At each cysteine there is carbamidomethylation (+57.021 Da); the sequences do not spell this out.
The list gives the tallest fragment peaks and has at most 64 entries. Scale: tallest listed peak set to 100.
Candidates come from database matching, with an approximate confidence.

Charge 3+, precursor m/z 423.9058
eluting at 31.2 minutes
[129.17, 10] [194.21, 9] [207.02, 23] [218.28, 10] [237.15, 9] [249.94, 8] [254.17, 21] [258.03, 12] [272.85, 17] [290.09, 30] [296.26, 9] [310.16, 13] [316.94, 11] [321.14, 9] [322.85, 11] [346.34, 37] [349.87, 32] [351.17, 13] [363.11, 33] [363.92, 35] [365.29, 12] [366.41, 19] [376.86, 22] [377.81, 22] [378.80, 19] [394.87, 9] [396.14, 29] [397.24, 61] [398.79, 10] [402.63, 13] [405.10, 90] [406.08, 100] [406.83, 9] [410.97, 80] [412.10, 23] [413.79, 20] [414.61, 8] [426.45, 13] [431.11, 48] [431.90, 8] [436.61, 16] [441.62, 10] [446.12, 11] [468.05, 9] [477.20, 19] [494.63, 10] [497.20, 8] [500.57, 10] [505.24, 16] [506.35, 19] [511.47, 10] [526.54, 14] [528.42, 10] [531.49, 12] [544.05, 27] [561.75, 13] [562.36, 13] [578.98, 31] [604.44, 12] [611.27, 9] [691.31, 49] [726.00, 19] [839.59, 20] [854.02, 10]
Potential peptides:
1) VHNIDFLNVAK: 99%
Modified residues: none
Formula: C58H92N16O16
Matched intensity: 24%
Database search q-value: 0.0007
Protein's organism: Trichococcus patagoniensis
Measured neutral mass: 1268.696 Da
Marked peaks:
y3	316.94
y4	431.11
y5	544.05
y6	691.31
y6^2	346.34
b5	578.98
b5^2	290.09
b6^2	363.92
b8^2	477.20
b9^2	526.54
b10^2	562.36
b4-H2O	446.12

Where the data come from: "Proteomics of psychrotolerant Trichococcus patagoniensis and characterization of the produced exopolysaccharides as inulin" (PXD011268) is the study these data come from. The sample derives from Trichococcus patagoniensis. Conditions of this sample: strain: DSM 18806T; material: cells; treatment: growth at 0 °C; extract: French press lysate, in-gel tryptic digest; fraction: gel slice d. The peptides come from proteins digested with trypsin. Instrument = LTQ Orbitrap; fragmentation = CID. Fragment m/z values are accurate only to about 0.5.